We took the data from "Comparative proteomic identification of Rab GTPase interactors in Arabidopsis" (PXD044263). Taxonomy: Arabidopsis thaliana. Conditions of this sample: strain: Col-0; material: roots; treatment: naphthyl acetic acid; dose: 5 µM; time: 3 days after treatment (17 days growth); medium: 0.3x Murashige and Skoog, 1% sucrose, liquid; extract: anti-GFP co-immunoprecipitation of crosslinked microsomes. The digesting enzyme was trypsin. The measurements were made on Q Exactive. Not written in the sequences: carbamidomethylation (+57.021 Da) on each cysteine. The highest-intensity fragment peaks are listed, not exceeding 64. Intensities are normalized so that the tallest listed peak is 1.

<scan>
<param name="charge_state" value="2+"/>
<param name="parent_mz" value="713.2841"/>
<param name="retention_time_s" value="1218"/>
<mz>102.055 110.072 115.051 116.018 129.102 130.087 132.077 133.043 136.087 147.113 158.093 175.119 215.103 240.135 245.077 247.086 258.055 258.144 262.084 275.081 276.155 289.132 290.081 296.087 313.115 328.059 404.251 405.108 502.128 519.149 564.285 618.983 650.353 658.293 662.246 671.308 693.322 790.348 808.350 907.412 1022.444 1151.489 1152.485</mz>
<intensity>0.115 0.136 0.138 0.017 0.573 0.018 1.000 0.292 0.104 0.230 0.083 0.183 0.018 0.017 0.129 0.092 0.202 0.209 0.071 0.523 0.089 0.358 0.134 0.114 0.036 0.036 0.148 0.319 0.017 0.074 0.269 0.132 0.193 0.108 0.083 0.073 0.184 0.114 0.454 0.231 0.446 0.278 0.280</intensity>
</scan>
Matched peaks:
Imm-E	102.055
y1-H2O	129.102
y1-NH3	130.087
Imm-C(cam)	133.043
y1	147.113
internal-DV	215.103
internal-ED	245.077
a2	247.086
b2-NH3	258.055
y2-H2O	258.144
internal-CE-CO	262.084
b2	275.081
y2	276.155
internal-CK	289.132
internal-CE	290.081
y3	404.251
internal-CED	405.108
b4-NH3	502.128
b4	519.149
y4	564.285
y5	693.322
y6-H2O	790.348
y6	808.350
y7	907.412
y8	1022.444
y9	1151.489
y9 13C	1152.485
Likeliest peptide: NCEDVDECKEK
Estimated confidence: firm, 99%
Precursor mass error: -0.8 ppm
Cleavages seen: 9 of 10
Neutral mass: 1424.554 Da
Residues the ladder does not order: N1-C2